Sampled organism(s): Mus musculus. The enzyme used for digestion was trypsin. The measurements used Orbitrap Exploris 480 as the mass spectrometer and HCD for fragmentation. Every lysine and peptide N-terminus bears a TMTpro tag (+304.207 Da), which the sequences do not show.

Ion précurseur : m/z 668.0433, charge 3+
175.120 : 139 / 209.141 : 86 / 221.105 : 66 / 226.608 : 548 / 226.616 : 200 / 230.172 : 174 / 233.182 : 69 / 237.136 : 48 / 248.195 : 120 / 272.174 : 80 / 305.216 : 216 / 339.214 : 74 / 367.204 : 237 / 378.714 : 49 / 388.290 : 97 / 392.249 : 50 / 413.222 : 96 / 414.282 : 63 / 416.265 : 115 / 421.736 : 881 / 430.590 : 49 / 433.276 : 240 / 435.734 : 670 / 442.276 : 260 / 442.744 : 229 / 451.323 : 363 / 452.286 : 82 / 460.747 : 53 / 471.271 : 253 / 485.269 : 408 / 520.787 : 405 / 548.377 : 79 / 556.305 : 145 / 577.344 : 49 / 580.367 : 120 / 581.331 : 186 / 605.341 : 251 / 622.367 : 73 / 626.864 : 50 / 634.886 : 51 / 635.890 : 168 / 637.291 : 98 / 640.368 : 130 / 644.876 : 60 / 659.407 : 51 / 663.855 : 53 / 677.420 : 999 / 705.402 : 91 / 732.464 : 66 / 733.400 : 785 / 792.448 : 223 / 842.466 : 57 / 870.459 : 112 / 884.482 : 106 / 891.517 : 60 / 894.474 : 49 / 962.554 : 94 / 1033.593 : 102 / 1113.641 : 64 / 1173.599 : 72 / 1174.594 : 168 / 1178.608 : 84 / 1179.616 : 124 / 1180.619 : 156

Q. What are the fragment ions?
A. internal HV-CO (209.14), internal HV (237.14), whole tag (305.22), y(3)²⁺ (339.21), b(3)²⁺ (367.20), a(1) (414.28), b(4)²⁺ (435.73), b(1) (442.28), y(1) (451.32), b(5)²⁺ (485.27), b(6)²⁺ (520.79), b(7)²⁺ (556.31), a(2) (577.34), y(2) (580.37), b(2) (605.34), y(3)-H2O (659.41), y(3) (677.42), a(3) (705.40), b(3) (733.40), y(4) (792.45), a(4) (842.47), b(4) (870.46), y(5) (891.52), y(6) (962.55), y(7) (1033.59)

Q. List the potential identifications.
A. HYQHVAAVDPEK
Estimated confidence: 99%

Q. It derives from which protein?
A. Amyloid beta precursor like protein 1 (Aplp1, Q03157), residues 434 to 445.

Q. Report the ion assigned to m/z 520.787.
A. The ion at m/z 520.787 is b(6)²⁺, corresponding to the first 6 residues (HYQHVA), charge 2+.